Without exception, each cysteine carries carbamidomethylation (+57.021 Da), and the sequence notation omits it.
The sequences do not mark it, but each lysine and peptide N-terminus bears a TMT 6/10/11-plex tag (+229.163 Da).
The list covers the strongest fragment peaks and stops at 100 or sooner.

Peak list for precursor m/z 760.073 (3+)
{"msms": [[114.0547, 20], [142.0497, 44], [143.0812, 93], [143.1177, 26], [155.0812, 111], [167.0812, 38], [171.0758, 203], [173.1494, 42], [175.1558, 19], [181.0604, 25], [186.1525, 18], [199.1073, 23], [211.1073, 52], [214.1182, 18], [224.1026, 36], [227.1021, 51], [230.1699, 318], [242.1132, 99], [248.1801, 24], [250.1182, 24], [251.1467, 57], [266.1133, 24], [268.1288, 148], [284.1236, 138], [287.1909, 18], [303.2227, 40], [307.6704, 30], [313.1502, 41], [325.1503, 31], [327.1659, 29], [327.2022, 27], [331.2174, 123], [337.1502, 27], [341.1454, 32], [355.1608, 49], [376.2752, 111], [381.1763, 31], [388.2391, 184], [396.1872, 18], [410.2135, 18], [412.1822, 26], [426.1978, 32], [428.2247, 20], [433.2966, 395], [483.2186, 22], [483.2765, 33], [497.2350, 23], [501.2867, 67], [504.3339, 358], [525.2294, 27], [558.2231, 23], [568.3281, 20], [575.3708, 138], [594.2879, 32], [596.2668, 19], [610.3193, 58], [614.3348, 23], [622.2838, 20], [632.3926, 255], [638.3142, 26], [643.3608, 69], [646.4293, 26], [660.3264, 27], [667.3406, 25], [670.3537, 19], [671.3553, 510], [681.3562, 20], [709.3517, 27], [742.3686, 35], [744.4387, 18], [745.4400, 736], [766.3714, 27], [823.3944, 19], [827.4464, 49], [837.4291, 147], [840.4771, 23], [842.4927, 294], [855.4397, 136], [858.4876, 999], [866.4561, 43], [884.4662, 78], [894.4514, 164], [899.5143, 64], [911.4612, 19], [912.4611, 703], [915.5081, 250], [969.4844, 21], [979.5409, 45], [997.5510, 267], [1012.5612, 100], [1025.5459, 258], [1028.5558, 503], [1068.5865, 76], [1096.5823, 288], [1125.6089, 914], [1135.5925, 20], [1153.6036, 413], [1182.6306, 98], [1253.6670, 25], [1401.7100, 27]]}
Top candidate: TGP[+15.9949]P[+15.9949]GPSGIAGPP[+15.9949]GP[+15.9949]P[+15.9949]GAAGK
Conf.: 70%
Interpreted peaks:
143.08 internal AA
155.08 internal GP
171.08 internal GP[+15.9949]
199.11 internal P[+15.9949]P[+15.9949]-CO
211.11 internal PP[+15.9949]
224.10 internal GPS-H2O
227.10 internal P[+15.9949]P[+15.9949]
230.17 cleaved tag
242.11 internal GPS
268.13 internal P[+15.9949]GP
284.12 internal GP[+15.9949]P[+15.9949]
303.22 a1
313.15 internal P[+15.9949]GAA
325.15 internal GPP[+15.9949]G
331.22 b1
341.15 internal GP[+15.9949]P[+15.9949]G
355.16 internal P[+15.9949]GPS
376.28 y1
381.18 internal P[+15.9949]P[+15.9949]GP
388.24 b2
412.18 internal P[+15.9949]GPSG
426.20 internal P[+15.9949]P[+15.9949]GAA
433.30 y2
483.22 internal P[+15.9949]P[+15.9949]GAAG
483.28 b3-H2O
501.29 b3
504.33 y3
525.23 internal P[+15.9949]P[+15.9949]GPSG
575.37 y4
614.33 b4
632.39 y5
643.36 a5
671.36 b5
745.44 y6
827.45 a7
837.43 b7-H2O
855.44 b7
858.49 y7
884.47 a8
894.45 b8-H2O
912.46 b8
915.51 y8
997.55 a9
1025.55 b9
1028.56 y9
1068.59 a10
1096.58 b10
1125.61 y10
1135.59 b11-H2O
1153.60 b11
1182.63 y11
1253.67 y12

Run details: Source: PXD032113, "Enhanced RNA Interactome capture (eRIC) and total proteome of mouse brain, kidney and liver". Sample species: Mus musculus. Experimental condition: strain: C57BL/6J; genotype: wild type. Peptides were produced with trypsin as the protease. For these measurements the instrument was Orbitrap Fusion Lumos.